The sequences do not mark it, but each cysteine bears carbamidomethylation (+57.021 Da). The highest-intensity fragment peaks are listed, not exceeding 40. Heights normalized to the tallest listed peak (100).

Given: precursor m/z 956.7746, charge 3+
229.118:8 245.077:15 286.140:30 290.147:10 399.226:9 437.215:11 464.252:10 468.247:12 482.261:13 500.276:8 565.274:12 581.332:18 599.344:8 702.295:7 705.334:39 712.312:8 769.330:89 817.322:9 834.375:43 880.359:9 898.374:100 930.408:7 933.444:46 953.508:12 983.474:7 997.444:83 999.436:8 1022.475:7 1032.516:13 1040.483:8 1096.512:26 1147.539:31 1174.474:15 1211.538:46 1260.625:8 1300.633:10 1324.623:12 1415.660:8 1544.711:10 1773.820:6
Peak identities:
* 290.147 = y2 +DR
* 437.215 = y3 +F
* 565.274 = y4 +Q
* 712.312 = y5 +M(ox)
* 769.330 = y6 +G
* 898.374 = y7 +E
* 997.444 = y8 +V
* 1096.512 = y9 +V
* 1211.538 = y10 +D
* 1324.623 = y11 +L
* 286.140 = b3 +EGV
* 399.226 = b4 +I
* 500.276 = b5 +T
* 599.344 = b6 +V
* 1300.633 = b13
* 1415.660 = b14 +D
* 1544.711 = b15 +E
* 705.334 = y6-CH4SO
* 834.375 = y7-CH4SO
* 880.359 = y7-H2O
* 933.444 = y8-CH4SO
* 1032.516 = y9-CH4SO
* 1147.539 = y10-CH4SO
* 1260.625 = y11-CH4SO
* 482.261 = b5-H2O
* 581.332 = b6-H2O
* 983.474 = b10-H2O
* 1040.483 = b11-H2O
* 229.118 = internal VE
* 245.077 = internal ED
Likeliest peptide: EGVITVEDGTGLEDELDVVEGM(ox)QFDR
Assignment confidence: confident, 99%
Molecular formula: C120H190N30O49S | Calculated monoisotopic mass: 2867.3019 Da | Error: +0.0 ppm | Explained intensity: 89% | Cleavages seen: 16 of 25 | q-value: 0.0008 | Measured neutral mass: 2867.302 Da

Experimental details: This sample is of Enterobacter cloacae origin. Conditions of this sample: strain: ATCC 23355; material: cell lysate; extract: streptavidin enrichment of click-labelled proteins. The peptides come from proteins digested with trypsin. The peptides were measured on Q Exactive Plus. The peak lists were processed by MaxQuant, which moves fragments of known charge to their 1+ m/z.